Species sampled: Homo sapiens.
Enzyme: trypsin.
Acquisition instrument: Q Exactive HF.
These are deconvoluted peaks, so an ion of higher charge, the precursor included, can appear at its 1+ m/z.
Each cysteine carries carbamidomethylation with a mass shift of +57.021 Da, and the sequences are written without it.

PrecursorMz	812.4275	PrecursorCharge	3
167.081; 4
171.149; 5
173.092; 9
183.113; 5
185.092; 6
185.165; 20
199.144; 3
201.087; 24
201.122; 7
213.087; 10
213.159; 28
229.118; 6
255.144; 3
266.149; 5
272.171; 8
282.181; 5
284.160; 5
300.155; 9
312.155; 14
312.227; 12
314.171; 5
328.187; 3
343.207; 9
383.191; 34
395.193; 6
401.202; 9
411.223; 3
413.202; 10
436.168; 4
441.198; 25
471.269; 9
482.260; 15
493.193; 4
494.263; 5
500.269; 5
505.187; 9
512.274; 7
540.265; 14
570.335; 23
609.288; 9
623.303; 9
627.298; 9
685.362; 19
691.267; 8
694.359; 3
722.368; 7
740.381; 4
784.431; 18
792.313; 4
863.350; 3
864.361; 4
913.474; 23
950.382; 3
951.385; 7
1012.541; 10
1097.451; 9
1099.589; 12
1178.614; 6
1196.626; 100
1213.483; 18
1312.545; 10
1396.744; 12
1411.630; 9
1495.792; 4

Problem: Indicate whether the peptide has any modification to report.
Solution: No, none to report.

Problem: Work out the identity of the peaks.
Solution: 1196.626 y11+, 383.191 b4-H2O+, 441.198 PDVE internal, 201.087 b2+, 570.335 y5+, 913.474 y8+, 685.362 y6+, 784.431 y7+, 482.260 b5-H2O+, 312.155 VPD internal, 540.265 PDVEV internal, 1396.744 y13+, 213.087 PD internal, 413.202 TVPD internal, 1012.541 y9+, 300.155 b3+, 627.298 PDVEVS internal, 173.092 a2+, 401.202 b4+, 471.269 y4+, 343.207 y3+, 272.171 y2+, 201.122 VT internal, 512.274 PSVEV internal, 185.092 PS internal, 229.118 EV internal, 1178.614 y11-H2O+, 183.113 VT-H2O internal, 284.160 PSV internal, 266.149 PSV-H2O internal, 500.269 b5+, 314.171 VDV internal, 167.081 PS-H2O internal, 411.223 VPDV internal, 255.144 y2-NH3+, 328.187 VEV internal

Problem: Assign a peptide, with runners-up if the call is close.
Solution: AEVTVPDVEVSLPSVEVDVQAPR [very strong]